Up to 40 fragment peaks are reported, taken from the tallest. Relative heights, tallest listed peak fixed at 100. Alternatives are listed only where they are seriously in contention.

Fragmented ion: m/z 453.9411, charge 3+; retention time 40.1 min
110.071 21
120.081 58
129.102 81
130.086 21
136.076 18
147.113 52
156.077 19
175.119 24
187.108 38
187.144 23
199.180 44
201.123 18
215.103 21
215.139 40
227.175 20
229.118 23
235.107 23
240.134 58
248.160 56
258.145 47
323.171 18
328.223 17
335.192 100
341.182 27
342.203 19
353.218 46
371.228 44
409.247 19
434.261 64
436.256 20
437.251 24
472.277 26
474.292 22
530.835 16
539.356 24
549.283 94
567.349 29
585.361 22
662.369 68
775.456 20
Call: EKTLILLDVSTK (very high, 98%)
Calculated mass: 1358.8021 Da; Precursor error: -0.4 ppm
Marked peaks:
- y1-H2O+, 129.10
- y1-NH3+, 130.09
- y1+, 147.11
- internal VS, 187.11
- internal TL-CO, 187.14
- internal LI-CO, 199.18
- internal LD-CO, 201.12
- internal DV, 215.10
- internal TL, 215.14
- internal LI, 227.18
- internal LD, 229.12
- b2-H2O+, 240.13
- y2+, 248.16
- b2+, 258.15
- internal TLI, 328.22
- y3+, 335.19
- b3-H2O+, 341.18
- internal LLD, 342.20
- y4+, 434.26
- y8-NH3++, 436.26
- b4+, 472.28
- y5+, 549.28
- b5-H2O+, 567.35
- b5+, 585.36
- y6+, 662.37
- y7+, 775.46

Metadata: Recorded for this sample: run type: standard. The spectra were recorded with HCD fragmentation. Source: synthetic peptides.